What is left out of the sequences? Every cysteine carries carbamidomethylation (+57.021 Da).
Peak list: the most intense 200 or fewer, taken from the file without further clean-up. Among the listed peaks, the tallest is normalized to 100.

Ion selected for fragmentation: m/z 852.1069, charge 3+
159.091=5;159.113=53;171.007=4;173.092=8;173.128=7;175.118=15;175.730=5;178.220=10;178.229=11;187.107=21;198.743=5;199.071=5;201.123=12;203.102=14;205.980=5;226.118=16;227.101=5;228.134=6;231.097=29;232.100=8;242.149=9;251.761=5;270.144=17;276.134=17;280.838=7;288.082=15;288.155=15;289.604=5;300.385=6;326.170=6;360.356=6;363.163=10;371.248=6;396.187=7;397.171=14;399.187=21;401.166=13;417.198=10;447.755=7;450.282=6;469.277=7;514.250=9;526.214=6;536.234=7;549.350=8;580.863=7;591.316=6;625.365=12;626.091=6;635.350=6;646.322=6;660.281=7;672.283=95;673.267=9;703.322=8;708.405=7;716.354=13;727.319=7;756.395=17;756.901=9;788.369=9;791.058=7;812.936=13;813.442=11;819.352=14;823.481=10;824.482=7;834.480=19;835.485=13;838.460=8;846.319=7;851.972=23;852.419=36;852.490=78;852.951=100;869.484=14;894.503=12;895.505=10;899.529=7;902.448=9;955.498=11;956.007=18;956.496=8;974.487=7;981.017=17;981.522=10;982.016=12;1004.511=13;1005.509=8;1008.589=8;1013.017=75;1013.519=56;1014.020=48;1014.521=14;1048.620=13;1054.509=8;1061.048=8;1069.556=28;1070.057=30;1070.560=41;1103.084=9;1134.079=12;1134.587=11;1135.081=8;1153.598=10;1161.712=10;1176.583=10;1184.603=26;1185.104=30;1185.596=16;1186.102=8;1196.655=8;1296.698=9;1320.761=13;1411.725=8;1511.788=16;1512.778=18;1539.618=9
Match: SVTELN(+0.98)GDIITNTM(+15.99)TLGDIVFKR (confidence 95%)
Modified residues: deamidation on N6 and oxidation on M14; Error: -0.3 ppm; Intensity explained: 46%; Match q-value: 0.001; Observed mass: 2553.299 Da
Peak annotations: a2 at 159.113, y1 at 175.118, b2 at 187.107, b3-18 at 270.144, N(+0.98)GD internal at 288.082, b3 at 288.155, b4-18 at 399.187, LN(+0.98)GD internal at 401.166, b4 at 417.198, y3 at 450.282, y4 at 549.350, y13(2+) at 756.395, y13(2+) 13C at 756.901, y14(2+) at 812.936, y14(2+) 13C at 813.442, y7 at 834.480, y7 13C at 835.485, y15(2+) at 869.484, y17(2+) at 955.498, y17(2+) 13C at 956.007, y18-64(2+) at 981.017, y18-64(2+) 13C at 981.522, y18-64(2+) 13C2 at 982.016, y18-17(2+) at 1004.511, y18(2+) at 1013.017, y18(2+) 13C at 1013.519, y18(2+) 13C2 at 1014.020, y18(2+) 13C3 at 1014.521, y9 at 1048.620, y19-17(2+) at 1061.048, y19(2+) at 1069.556, y19(2+) 13C at 1070.057, y19(2+) 13C2 at 1070.560, y20(2+) at 1134.079, y20(2+) 13C at 1134.587, y20(2+) 13C2 at 1135.081, y21(2+) at 1184.603, y21(2+) 13C at 1185.104, y21(2+) 13C2 at 1185.596, y21(2+) 13C3 at 1186.102, y11 at 1296.698, y13 at 1511.788

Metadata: Sample origin: Homo sapiens. The protease used was trypsin. Run on Orbitrap Fusion Lumos, fragmented with HCD.